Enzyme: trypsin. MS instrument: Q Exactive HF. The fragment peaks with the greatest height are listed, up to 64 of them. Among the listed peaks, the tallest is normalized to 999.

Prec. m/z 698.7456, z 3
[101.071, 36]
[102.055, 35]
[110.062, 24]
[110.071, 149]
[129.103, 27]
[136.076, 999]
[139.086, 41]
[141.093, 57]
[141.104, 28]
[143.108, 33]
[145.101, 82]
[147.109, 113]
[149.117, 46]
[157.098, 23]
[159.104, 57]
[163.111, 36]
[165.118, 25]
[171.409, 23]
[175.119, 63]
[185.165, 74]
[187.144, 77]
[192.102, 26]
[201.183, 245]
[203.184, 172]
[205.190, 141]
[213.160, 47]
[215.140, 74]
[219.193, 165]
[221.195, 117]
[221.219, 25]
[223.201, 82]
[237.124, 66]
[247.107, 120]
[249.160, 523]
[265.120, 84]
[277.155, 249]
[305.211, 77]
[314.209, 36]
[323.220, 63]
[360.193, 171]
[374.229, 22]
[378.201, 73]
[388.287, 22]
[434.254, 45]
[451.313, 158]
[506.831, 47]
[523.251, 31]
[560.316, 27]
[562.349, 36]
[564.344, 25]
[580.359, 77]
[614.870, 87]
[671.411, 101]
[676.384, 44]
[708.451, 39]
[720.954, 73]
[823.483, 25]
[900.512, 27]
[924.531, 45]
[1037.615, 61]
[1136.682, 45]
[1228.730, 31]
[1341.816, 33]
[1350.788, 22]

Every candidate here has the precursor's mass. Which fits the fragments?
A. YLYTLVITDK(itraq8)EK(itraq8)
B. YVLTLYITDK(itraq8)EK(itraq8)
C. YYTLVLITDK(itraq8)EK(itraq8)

A.

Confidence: 98%
Labelled peaks: 102.055 -> imm. E, 136.076 -> imm. Y, 185.165 -> int(LV-28), 187.144 -> int(TL-28), 213.160 -> int(LV), 215.140 -> int(TL), 237.124 -> int(YT-28), 247.107 -> int(YT-18), 249.160 -> a2, 265.120 -> int(YT), 277.155 -> b2, 305.211 -> intact tag, 314.209 -> int(TLV), 360.193 -> int(LYT-18), 378.201 -> int(LYT), 451.313 -> y1, 506.831 -> y3^2, 523.251 -> b4-18, 562.349 -> y2-18, 564.344 -> y4^2, 580.359 -> y2, 614.870 -> y5^2, 671.411 -> y6^2, 720.954 -> y7^2, 1228.730 -> y5, 1341.816 -> y6